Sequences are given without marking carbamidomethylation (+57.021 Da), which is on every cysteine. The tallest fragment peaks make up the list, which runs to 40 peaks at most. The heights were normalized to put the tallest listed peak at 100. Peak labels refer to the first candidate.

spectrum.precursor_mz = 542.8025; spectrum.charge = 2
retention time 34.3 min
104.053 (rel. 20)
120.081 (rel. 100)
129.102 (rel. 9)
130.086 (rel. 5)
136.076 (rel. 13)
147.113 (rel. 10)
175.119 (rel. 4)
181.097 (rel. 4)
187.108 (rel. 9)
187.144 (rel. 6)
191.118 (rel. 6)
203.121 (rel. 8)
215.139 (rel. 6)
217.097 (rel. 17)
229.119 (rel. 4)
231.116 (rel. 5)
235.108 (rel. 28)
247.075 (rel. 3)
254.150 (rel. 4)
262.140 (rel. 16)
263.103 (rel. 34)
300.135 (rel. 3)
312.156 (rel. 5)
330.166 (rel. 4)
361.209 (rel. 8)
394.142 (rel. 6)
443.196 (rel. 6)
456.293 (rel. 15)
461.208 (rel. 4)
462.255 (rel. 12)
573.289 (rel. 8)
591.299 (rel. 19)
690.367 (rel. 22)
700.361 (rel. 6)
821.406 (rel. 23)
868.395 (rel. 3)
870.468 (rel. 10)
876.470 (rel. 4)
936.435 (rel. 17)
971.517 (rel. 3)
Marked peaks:
y1 175.119
y4 456.293
y6 700.361
y8 870.468
y9 971.517
b2 215.139
b3-H2O 254.150
a2 187.144
ID: ITGIEDPALR - fairly confident, 90%
Modifications: none
Molecular formula: C47H81N13O16
Calculated monoisotopic mass: 1083.5924 Da
Precursor mass error: -1.8 ppm
Intensity explained: 11%
Bonds covered: 5 of 9
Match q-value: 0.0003
Source protein: Probable CDP-diacylglycerol pyrophosphatase (cdh, P9WPG9)
Residues: 94-103
Taxon: Mycobacterium tuberculosis
Neutral mass: 1083.590 Da
Another precursor seems to contribute: FDMVETVDK/2 at m/z 542.26, with y1 147.113, y2 262.140, b2 263.103, y3 361.209, b3 394.142, y4 462.255, y5 591.299, y6 690.367, y7 821.406, y8 936.435

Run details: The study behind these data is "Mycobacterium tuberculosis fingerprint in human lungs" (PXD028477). The study covers Homo sapiens and Mycobacterium tuberculosis H37Rv. Proof-of-concept study testing whether pulmonary tuberculosis can be diagnosed from exhaled breath condensate (EBC) by detecting Mycobacterium tuberculosis lipids, lipoarabinomannan and proteins. Label-free proteomics compared individual EBCs from smear-positive adult TB patients and culture- or smear-positive children with healthy adults, healthy children and adults with bacterial pneumonia, and followed some children during anti-TB treatment. Recorded for this sample: material: exhaled breath condensate; extract: total protein, trypsin digest. Proteolytic enzyme: trypsin. Instrument | Q Exactive HF-X.